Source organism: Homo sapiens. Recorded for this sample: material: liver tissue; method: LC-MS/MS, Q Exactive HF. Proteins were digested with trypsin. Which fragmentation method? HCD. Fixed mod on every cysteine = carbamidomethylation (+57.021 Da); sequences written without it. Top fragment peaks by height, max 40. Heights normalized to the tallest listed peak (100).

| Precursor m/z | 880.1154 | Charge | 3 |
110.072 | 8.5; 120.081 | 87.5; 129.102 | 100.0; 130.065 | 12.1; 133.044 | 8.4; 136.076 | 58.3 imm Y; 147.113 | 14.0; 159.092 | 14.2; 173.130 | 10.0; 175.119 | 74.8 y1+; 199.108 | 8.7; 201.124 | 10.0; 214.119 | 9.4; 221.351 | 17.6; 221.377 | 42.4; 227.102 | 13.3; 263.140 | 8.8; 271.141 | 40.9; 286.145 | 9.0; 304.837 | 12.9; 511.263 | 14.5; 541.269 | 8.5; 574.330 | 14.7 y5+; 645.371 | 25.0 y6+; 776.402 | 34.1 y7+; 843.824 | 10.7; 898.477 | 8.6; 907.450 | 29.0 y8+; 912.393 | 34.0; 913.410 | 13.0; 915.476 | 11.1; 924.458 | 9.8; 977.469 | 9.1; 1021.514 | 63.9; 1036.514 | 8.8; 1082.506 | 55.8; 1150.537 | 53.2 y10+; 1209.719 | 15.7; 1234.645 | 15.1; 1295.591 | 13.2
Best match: KLAILAEQYEQSINEMMASQALR as its M+1 isotope (uncertain); or KLAILAEQYEQ[Deamidated]SINEMMASQALR (outside chance); or KLAILAEQ[Deamidated]YEQSINEMMASQALR (outside chance)
Protein: Serine/threonine-protein kinase TAO3 (TAOK3, Q9H2K8) | Species: Homo sapiens